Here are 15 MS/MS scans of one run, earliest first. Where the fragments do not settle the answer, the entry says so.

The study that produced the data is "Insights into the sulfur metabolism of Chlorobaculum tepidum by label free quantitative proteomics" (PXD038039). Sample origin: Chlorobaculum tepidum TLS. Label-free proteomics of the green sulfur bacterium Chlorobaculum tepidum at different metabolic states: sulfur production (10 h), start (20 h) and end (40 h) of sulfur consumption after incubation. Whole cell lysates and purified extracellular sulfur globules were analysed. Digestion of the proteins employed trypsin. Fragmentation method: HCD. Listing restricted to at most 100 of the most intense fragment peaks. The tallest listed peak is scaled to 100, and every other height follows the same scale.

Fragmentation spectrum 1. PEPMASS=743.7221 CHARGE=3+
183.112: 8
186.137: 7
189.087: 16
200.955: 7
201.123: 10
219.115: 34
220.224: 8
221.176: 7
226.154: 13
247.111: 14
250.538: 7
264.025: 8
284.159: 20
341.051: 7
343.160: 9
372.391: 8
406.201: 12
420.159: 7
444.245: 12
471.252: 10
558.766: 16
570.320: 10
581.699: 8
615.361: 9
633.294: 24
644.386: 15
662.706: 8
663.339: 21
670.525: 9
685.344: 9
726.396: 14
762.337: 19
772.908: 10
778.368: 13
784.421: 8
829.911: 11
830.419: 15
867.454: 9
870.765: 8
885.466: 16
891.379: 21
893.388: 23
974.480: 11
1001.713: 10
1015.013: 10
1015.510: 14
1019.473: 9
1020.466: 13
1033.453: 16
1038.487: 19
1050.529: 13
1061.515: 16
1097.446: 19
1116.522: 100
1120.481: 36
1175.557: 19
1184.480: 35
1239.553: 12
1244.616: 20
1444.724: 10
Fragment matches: y(6) (633.294), y(7) +E (762.337), y(8) +E (891.379), y(9) +K (1019.473), y(10) +P (1116.522), y(10)++ (558.766), y(11) +K (1244.616), y(13) +TV (1444.724), y(15)++ +DV (829.911), y(19)++ (1015.013), y(20)++ +A (1050.529), b(5) (471.252), b(6) +V (570.320), b(7) +D (685.344), b(8) +V (784.421), b(9) +T (885.466), y(12)-H2O++ (663.339), b(2)-NH3 (183.112), b(9)-H2O (867.454), internal AGDV (343.160), y(15)++ iso1 (830.419), y(19)++ iso1 (1015.510)
Leading candidate: KAGDVVDVTVKPKEEGGETNR via the M+1 peak [0.99]
PTMs: none; Molecular formula: C93H158N28O35; Calculated mass: 2227.1444 Da; Backbone bonds with an ion: 13 of 20; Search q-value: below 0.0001

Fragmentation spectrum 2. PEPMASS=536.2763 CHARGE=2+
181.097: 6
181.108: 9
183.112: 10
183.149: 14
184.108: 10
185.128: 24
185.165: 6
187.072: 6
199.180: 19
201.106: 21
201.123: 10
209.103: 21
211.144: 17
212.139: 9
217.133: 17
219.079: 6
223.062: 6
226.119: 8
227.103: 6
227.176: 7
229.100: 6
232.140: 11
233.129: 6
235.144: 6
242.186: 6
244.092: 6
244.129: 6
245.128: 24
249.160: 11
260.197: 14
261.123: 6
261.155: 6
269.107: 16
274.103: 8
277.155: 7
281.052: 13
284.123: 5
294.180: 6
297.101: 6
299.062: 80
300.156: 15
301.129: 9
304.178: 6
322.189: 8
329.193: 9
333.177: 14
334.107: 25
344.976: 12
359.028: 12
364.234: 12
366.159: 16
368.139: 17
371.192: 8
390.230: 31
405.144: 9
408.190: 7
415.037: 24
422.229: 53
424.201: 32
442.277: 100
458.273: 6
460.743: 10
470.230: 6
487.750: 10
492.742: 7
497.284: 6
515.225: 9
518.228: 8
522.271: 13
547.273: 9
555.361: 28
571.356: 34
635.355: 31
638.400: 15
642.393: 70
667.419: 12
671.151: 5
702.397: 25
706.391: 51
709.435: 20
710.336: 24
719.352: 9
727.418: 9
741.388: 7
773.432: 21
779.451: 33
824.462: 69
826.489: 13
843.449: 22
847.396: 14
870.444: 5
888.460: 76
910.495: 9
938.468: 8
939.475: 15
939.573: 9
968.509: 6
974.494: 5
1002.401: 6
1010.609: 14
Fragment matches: y(4) (522.271), y(5) +L (635.355), y(6) +A (706.391), y(7) +H (843.449), y(7)++ (422.229), y(8) +M (974.494), y(8)++ (487.750), b(2) +PM (229.100), b(3) +H (366.159), y(4)-CH4SO (458.273), y(5)-CH4SO (571.356), y(6)-CH4SO (642.393), y(7)-CH4SO (779.451), y(7)-CH4SO++ (390.230), y(8)-CH4SO (910.495), a(2) (201.106)
Leading candidate: PMHALSM(ox)LR [0.75]

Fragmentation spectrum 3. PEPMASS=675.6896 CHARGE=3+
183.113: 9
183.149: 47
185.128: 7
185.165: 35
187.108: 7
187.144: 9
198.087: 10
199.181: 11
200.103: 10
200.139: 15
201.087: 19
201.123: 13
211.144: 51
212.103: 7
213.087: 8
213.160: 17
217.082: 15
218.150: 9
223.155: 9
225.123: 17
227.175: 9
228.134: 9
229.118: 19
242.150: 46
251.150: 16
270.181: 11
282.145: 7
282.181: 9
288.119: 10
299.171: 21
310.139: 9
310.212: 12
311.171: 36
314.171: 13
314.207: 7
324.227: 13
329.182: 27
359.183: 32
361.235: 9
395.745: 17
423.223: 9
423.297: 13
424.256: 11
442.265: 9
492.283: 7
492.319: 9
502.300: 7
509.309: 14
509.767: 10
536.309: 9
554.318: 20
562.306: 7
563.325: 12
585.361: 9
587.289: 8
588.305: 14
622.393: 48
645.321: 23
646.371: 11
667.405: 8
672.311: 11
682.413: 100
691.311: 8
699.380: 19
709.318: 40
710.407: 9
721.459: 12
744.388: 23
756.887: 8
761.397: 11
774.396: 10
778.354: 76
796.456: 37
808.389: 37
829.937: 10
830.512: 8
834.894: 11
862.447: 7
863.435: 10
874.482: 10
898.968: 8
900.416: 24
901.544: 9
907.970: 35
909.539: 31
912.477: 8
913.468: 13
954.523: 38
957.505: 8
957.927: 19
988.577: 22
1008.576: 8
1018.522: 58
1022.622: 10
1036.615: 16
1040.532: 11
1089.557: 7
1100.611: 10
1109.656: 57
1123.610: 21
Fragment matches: -
Leading candidate: unidentified

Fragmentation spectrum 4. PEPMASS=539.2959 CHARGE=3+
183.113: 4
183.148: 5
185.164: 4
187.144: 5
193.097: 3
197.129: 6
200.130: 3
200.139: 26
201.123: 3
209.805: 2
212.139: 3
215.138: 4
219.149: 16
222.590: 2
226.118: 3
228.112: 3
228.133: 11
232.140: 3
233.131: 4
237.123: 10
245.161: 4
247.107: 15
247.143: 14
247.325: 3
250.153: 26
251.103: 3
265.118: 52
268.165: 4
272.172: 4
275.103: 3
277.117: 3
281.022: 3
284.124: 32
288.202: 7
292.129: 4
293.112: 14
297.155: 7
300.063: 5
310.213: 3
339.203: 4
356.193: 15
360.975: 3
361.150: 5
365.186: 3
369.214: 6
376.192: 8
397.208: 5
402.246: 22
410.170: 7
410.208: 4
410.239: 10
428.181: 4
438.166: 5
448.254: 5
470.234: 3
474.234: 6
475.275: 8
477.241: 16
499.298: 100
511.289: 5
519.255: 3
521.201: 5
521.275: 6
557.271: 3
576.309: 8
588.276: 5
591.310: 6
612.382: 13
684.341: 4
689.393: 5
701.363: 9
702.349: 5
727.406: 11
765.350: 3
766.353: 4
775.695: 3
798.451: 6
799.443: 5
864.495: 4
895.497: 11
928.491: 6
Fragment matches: y(2) +GR (232.140), y(4) +GL (402.246), y(5) +P (499.298), y(5)++ (250.153), y(6) +I (612.382), y(7) +D (727.406), y(8) +A (798.451), y(9) +P (895.497), y(9)++ (448.254), b(2) +NI (228.133), b(3) +Q (356.193), b(4) +Y (519.255), b(5)-H2O (588.276), b(6)-H2O (701.363), b(6)-NH3 (702.349), a(2) (200.139), internal IPG (268.165), internal PAD (284.124), internal SLPA (369.214), internal LPAD (397.208)
Leading candidate: NIQYSLPADIPGLGR via the M+2 peak [0.99]
PTMs: none; Molecular formula: C72H116N20O22; Calculated mass: 1612.8573 Da; Backbone bonds with an ion: 10 of 14; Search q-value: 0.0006

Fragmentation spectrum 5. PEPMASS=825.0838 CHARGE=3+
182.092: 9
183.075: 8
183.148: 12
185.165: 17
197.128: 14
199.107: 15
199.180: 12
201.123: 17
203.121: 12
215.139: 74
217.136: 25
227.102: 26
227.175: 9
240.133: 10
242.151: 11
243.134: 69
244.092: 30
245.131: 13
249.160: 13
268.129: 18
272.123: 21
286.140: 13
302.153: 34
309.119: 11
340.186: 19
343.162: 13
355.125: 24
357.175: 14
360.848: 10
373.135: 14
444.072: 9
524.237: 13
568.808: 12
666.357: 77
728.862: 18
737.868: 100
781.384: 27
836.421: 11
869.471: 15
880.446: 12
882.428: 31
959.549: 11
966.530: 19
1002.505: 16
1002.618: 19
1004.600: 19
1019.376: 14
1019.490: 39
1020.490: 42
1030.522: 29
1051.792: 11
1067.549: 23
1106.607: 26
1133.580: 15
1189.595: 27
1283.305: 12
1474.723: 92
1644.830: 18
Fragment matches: y(6) (666.357), y(7) +N(deam) (781.384), y(8) +T (882.428), y(9) +H (1019.490), y(11) +GL (1189.595), y(14) +PST (1474.723), y(14)++ (737.868), y(16) +GL (1644.830), b(2) +IE (243.134), y(14)-H2O++ (728.862), a(2) (215.139), internal SL (201.123), internal MI-CO (217.136), internal AGD (244.092), internal MI (245.131), internal PST-H2O (268.129), internal GDV (272.123), internal PST (286.140), internal MIG (302.153), internal AGDV (343.162), internal EAGD (373.135), y(9) iso1 (1020.490)
Leading candidate: IEAGDVMIGLPSTGLHTN(deam)GYSLAR [0.90]
PTMs: deamidation on N18; Molecular formula: C107H173N29O36S; Calculated mass: 2472.2319 Da; Precursor mass error: -0.9 ppm; Backbone bonds with an ion: 8 of 23; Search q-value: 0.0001

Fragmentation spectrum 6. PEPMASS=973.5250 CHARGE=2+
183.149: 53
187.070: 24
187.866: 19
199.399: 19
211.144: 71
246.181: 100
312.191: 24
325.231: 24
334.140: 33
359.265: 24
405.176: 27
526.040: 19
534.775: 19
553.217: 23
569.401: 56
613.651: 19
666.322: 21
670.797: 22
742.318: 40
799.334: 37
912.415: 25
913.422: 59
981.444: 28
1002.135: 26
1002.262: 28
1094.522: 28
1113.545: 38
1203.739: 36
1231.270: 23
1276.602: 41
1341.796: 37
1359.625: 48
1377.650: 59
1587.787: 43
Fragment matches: y(2) +VK (246.181), y(3) +I (359.265), y(5) +PL (569.401), y(11) (1203.739), b(2) +GE (187.070), b(3) +F (334.140), b(4) +A (405.176), b(7) +AEH (742.318), b(8) +G (799.334), b(9) +L (912.415), b(10)-H2O (981.444), b(11)-H2O (1094.522), internal TPL (312.191), b(9) iso1 (913.422)
Leading candidate: GEFAAEHGLSIYTPLIVK via the M+1 peak [0.99]
PTMs: none; Molecular formula: C91H141N21O26; Calculated mass: 1944.0357 Da; Backbone bonds with an ion: 9 of 17; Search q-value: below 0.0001

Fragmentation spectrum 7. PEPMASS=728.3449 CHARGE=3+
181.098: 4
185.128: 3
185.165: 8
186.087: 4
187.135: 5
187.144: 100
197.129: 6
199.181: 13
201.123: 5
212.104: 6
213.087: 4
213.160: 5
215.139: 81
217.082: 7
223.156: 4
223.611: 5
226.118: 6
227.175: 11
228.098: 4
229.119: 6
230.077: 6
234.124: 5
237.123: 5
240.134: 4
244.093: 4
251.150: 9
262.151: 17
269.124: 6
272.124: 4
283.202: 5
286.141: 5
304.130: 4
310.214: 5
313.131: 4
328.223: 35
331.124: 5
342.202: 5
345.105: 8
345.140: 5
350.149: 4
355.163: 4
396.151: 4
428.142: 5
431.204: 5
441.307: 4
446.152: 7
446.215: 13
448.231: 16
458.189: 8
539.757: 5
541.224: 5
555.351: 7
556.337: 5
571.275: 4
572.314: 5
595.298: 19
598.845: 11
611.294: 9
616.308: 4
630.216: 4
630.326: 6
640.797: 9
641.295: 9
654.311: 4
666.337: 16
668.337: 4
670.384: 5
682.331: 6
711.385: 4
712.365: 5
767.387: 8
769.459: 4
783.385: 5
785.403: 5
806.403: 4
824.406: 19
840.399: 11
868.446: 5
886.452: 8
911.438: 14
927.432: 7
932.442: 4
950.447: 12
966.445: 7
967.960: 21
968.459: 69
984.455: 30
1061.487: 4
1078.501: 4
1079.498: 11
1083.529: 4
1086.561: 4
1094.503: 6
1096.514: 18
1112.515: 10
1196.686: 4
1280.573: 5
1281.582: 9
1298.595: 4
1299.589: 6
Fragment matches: -
Leading candidate: none found

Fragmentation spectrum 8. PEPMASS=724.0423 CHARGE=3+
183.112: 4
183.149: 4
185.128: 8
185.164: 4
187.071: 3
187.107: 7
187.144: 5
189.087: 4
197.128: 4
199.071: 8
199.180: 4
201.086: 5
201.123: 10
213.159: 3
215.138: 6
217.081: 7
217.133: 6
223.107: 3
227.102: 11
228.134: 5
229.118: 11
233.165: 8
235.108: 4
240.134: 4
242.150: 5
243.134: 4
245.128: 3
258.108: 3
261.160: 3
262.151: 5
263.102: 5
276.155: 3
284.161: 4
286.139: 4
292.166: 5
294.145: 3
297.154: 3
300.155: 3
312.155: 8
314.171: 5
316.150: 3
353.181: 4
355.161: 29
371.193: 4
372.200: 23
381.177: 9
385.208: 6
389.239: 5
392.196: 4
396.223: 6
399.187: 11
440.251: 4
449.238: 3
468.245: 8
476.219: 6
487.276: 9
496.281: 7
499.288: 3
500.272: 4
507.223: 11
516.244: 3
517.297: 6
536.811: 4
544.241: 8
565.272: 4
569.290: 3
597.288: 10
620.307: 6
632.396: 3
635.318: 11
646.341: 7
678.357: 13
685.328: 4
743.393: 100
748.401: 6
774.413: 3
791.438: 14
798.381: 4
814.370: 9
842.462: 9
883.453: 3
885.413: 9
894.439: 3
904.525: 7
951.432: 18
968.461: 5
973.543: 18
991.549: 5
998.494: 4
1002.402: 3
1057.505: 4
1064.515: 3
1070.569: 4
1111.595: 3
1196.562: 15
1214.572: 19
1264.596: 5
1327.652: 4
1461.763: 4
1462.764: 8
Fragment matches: y(2) +EK (276.155), y(3) +L (389.239), y(4) +Q (517.297), y(5) +E (646.341), y(6) +P (743.393), y(6)++ (372.200), y(7) +V (842.462), y(9) +DL (1070.569), y(12) +PFF (1461.763), b(2) +ES (217.081), b(10) (1214.572), b(11) +L (1327.652), y(4)-H2O (499.288), y(4)-NH3 (500.272), b(2)-H2O (199.071), b(3)-H2O (312.155), b(4)-H2O (399.187), b(10)-H2O (1196.562), a(2) (189.087), internal EQL-H2O (353.181), internal PEQ (355.161), internal EQL (371.193), internal PFF (392.196), internal PEQL (468.245), internal PFFD (507.223), internal PEQLE (597.288), internal PFFDL (620.307), y(12) iso1 (1462.764)
Leading candidate: ESISYKPFFDLVPEQLEK via the M+1 peak [0.99]
PTMs: none; Molecular formula: C102H153N21O31; Calculated mass: 2168.1041 Da; Backbone bonds with an ion: 10 of 17; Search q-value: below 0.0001

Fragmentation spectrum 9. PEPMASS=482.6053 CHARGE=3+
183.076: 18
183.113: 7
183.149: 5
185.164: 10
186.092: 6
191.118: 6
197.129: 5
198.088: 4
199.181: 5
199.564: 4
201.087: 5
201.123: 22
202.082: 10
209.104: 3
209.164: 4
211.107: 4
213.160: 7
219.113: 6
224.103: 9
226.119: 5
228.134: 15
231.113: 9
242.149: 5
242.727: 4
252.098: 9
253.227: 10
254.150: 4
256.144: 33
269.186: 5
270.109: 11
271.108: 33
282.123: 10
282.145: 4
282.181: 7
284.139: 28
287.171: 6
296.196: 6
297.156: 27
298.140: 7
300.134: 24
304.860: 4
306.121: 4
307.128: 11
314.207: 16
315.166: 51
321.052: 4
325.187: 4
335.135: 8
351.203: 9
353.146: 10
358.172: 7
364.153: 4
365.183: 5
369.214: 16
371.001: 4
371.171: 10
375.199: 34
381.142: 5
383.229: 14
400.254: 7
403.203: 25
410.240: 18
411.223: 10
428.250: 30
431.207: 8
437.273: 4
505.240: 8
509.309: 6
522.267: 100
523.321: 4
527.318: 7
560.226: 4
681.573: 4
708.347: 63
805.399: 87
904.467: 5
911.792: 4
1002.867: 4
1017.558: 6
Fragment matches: y(3) +AER (375.199), y(4) +F (522.267), y(5) +W (708.347), y(6) +P (805.399), y(6)++ (403.203), y(7) +V (904.467), y(8) +L (1017.558), b(2) +IN (228.134), b(3) +S (315.166), b(4) +L (428.250), y(3)-NH3 (358.172), y(4)-NH3 (505.240), b(2)-NH3 (211.107), b(3)-H2O (297.156), b(3)-NH3 (298.140), b(4)-H2O (410.240), b(4)-NH3 (411.223), b(5)-H2O (523.321), a(3) (287.171), a(4) (400.254), internal AE-H2O (183.076), internal SL-H2O (183.113), internal LV-CO (185.164), internal FA-CO (191.118), internal VP (197.129), internal AE (201.087), internal SL (201.123), internal NS (202.082), internal LV (213.160), internal FA (219.113), internal PW-CO (256.144), internal PW (284.139), internal SLL-H2O (296.196), internal SLL (314.207), internal PWF (431.207)
Leading candidate: INSLLVPWFAER via the M+1 peak [0.99]
PTMs: none; Molecular formula: C69H105N17O17; Calculated mass: 1443.7874 Da; Backbone bonds with an ion: 8 of 11; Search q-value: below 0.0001

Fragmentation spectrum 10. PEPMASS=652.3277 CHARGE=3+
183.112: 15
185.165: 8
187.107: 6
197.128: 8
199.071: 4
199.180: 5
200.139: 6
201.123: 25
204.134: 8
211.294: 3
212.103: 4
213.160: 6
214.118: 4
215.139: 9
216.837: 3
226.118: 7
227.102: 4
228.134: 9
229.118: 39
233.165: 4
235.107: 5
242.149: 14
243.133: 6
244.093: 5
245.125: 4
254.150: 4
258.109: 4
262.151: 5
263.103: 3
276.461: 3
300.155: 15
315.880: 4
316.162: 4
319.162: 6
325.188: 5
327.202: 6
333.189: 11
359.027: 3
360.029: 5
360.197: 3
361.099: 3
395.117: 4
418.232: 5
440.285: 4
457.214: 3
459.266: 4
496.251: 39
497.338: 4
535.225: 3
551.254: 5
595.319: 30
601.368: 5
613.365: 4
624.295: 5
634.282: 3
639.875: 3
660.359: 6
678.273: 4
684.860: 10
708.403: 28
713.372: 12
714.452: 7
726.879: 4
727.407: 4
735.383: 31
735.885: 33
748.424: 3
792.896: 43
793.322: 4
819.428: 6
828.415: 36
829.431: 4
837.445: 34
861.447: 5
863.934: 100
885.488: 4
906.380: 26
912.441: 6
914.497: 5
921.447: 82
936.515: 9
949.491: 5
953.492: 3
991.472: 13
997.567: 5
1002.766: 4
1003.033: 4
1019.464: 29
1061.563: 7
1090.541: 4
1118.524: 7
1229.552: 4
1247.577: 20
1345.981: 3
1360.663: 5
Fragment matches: y(2) +SR (262.151), y(3) +A (333.189), y(4) +Y (496.251), y(5) +V (595.319), y(6) +L (708.403), y(7) +E (837.445), y(8) +V (936.515), y(12)++ (684.860), y(13)++ +T (735.383), y(14)++ +D (792.896), y(15)++ +A (828.415), y(16)++ +A (863.934), y(17)++ +D (921.447), b(2) +ID (229.118), b(3) +A (300.155), b(9) (906.380), b(10) +L (1019.464), b(11) +V (1118.524), b(12) +E (1247.577), b(13) +L (1360.663), y(2)-NH3 (245.125), y(3)-NH3 (316.162), y(7)-H2O (819.428), y(17)-H2O++ (912.441), a(2) (201.123), a(10) (991.472), a(11) (1090.541), internal LV-CO (185.165), internal LV (213.160), internal EL-CO (215.139), internal YA (235.107), internal EL (243.133), internal DAA (258.109), y(13)++ iso1 (735.885)
Leading candidate: IDAADTPAELVELVYASR and a sodium ion in place of a proton (+21.982 Da), position not fixed by the fragments [0.90]

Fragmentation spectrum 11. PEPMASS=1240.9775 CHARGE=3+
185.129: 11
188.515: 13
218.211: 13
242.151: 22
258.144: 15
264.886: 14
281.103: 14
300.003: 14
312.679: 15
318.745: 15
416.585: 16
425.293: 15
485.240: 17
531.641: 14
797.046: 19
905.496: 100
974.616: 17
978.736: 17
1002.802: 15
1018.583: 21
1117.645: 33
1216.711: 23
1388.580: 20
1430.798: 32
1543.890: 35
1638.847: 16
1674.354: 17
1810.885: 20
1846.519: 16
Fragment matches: y(8) (905.496), y(9) +I (1018.583), y(10) +V (1117.645), y(11) +V (1216.711), y(13) +DV (1430.798), y(14) +L (1543.890), y(30)++ (1674.354), b(2) +LA (185.129), b(3) +G (242.151)
Leading candidate: LAGMTGTAETEASEFFEIYKLDVVVIPTNHPIAR via the M+1 peak [0.90]
PTMs: none; Molecular formula: C168H263N41O52S; Calculated mass: 3718.8916 Da; Backbone bonds with an ion: 9 of 33; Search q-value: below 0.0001

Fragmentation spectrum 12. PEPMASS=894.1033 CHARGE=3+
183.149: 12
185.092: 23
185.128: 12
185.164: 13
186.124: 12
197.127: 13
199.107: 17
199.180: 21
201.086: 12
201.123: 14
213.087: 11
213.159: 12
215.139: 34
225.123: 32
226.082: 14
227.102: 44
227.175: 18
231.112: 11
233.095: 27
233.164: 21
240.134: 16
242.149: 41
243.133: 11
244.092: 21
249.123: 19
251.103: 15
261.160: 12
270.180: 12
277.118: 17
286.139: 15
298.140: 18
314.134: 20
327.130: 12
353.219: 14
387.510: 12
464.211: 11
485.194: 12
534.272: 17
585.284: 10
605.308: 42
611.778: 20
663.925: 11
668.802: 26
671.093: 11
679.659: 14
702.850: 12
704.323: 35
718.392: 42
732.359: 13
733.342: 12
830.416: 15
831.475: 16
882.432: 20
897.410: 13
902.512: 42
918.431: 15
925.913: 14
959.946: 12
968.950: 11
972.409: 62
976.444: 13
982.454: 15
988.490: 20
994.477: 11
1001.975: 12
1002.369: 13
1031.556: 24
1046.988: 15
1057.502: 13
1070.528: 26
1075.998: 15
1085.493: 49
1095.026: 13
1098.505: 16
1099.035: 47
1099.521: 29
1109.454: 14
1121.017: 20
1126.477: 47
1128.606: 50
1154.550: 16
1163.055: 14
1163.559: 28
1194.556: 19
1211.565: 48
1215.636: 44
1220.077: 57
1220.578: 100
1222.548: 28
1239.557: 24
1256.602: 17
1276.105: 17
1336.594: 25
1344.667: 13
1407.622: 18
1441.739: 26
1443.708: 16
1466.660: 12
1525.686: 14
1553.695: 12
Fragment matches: y(4) (534.272), y(5) +A (605.308), y(6) +L (718.392), y(7) +L (831.475), y(8) +A (902.512), y(9) +E (1031.556), y(10) +P (1128.606), y(11) +S (1215.636), y(13) +PE (1441.739), y(18)++ (988.490), y(21)++ +EGY (1163.055), y(22)++ +N (1220.077), b(2) +LQ (242.149), b(8) (918.431), b(10) +GE(na) (1126.477), b(11) +L (1239.557), y(21)-NH3++ (1154.550), y(22)-NH3++ (1211.565), b(2)-NH3 (225.123), b(10)-NH3 (1109.454), internal PEA (298.140), internal PES (314.134), y(21)++ iso1 (1163.559), y(22)++ iso1 (1220.578)
Leading candidate: LQNEGYNVGELPESPEALLAMLDR with a sodium ion in place of a proton (+21.982 Da); the site is not settled [0.90]

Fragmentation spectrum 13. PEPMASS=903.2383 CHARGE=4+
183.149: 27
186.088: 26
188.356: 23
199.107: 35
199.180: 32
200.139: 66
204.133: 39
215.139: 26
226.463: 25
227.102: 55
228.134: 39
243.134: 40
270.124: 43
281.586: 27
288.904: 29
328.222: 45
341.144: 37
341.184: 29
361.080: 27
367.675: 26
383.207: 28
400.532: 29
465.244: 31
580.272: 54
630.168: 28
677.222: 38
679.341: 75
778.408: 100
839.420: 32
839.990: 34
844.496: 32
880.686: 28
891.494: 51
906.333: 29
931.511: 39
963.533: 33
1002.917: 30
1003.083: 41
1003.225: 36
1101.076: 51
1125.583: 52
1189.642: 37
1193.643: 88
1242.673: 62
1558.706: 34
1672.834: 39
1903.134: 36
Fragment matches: y(2) +GK (204.133), y(4) +NF (465.244), y(5) +D (580.272), y(6) +V (679.341), y(7) +V (778.408), y(8) +I (891.494), y(10) +YA (1125.583), b(19)++ (1101.076), b(22)++ +IAV (1242.673), b(2)-H2O (270.124), b(3)-H2O (383.207), internal PQD (341.144)
Leading candidate: WTLKPALTYQGQGFLRPQDIAVYAIVVDNFGK via the M+1 peak [0.90]
PTMs: none; Molecular formula: C170H258N42O45; Calculated mass: 3607.9191 Da; Backbone bonds with an ion: 8 of 31; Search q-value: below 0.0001

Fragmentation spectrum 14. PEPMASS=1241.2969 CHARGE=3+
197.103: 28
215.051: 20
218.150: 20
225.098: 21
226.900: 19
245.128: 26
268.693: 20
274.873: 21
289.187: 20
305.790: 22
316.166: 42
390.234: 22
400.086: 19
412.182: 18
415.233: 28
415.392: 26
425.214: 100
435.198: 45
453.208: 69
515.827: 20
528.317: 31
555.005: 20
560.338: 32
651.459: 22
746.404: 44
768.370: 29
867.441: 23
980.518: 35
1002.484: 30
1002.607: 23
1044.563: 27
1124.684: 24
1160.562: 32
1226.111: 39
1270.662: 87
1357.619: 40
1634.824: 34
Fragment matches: y(2) +AK (218.150), y(3) +A (289.187), y(4) +T (390.234), y(6) +GI (560.338), y(8) +GE (746.404), y(11) +GQI (1044.563), y(13) +PE (1270.662), b(4) (453.208), b(7) +PFA (768.370), b(8) +V (867.441), b(9) +L (980.518), b(4)-H2O (435.198), b(8)-H2O++ (425.214), internal SH-CO (197.103), internal SH (225.098), internal PF (245.128), internal PFA (316.166), internal PEGQ (412.182), internal PFAV (415.233), internal PFAVL (528.317)
Leading candidate: VESHPFAVLIGEFDHYGHTSLLPEGQIGEGITAAK via the M+2 peak [0.90]
PTMs: none; Molecular formula: C169H255N43O52; Calculated mass: 3718.8631 Da; Backbone bonds with an ion: 11 of 34; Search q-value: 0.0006

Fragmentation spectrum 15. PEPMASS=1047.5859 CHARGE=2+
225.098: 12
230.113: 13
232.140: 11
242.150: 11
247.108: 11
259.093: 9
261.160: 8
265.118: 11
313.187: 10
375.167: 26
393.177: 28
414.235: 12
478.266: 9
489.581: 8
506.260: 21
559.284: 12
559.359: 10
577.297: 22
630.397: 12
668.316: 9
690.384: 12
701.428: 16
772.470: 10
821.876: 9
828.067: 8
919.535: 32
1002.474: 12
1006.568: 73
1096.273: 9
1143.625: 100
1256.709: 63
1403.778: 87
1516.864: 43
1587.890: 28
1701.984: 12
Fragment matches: y(2) +GR (232.140), y(5) +TLL (559.359), y(6) +A (630.397), y(7) +A (701.428), y(8) +A (772.470), y(9) +F (919.535), y(10) +S (1006.568), y(11) +H (1143.625), y(12) +L (1256.709), y(13) +F (1403.778), y(14) +I (1516.864), y(15) +A (1587.890), b(2) +YT (265.118), b(3) +Q (393.177), b(4) +L (506.260), b(5) +A (577.297), b(6) +I (690.384), b(2)-H2O (247.108), b(3)-H2O (375.167), b(5)-H2O (559.284), a(4) (478.266), internal HS (225.098), internal TQ (230.113), internal QL (242.150), internal IF (261.160), internal QLA (313.187), internal TQLA (414.235)
Leading candidate: YTQLAIFLHSFAAATLLGR via the M+1 peak [0.99]
PTMs: none; Molecular formula: C99H153N25O25; Calculated mass: 2092.1469 Da; Backbone bonds with an ion: 14 of 18; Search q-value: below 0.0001